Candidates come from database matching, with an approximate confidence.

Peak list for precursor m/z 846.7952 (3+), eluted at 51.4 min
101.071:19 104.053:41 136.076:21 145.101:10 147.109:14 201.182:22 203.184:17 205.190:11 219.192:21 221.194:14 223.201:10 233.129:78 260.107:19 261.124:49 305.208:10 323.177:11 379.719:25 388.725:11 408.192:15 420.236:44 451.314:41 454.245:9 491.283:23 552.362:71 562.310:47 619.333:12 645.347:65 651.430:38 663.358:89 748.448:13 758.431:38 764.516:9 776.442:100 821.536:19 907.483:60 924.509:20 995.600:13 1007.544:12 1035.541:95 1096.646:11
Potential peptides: {"[iTRAQ8plex]-DAATIMQPYFTSSGLVTK[iTRAQ8plex]": "99%"}
Molecular formula: C100[13C]14H184N26[15N]2O34S; Precursor mass error: -0.9 ppm; Intensity explained: 81%; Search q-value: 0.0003; Measured neutral mass: 2537.364 Da; Residues whose order the peaks leave open: P8-F10
Ions assigned:
101.071  imm. Q
104.053  imm. M
136.076  imm. Y
233.129  internal-PY-CO
260.107  internal-MQ
261.124  internal-PY
408.192  internal-PYF
420.236  b1
451.314  y1
552.362  y2
562.310  b3
645.347  b4-H2O
651.430  y3
663.358  b4
748.448  a5
758.431  b5-H2O
764.516  y4
776.442  b5
821.536  y5
907.483  b6
995.600  y7
1007.544  a7
1035.541  b7
1096.646  y8

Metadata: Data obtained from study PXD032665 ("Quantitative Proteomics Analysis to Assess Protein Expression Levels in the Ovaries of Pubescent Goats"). The sample originates from Capra hircus. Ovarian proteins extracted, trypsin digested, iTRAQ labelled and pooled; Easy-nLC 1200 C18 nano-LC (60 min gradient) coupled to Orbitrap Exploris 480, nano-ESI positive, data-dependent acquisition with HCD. The digest was prepared with trypsin.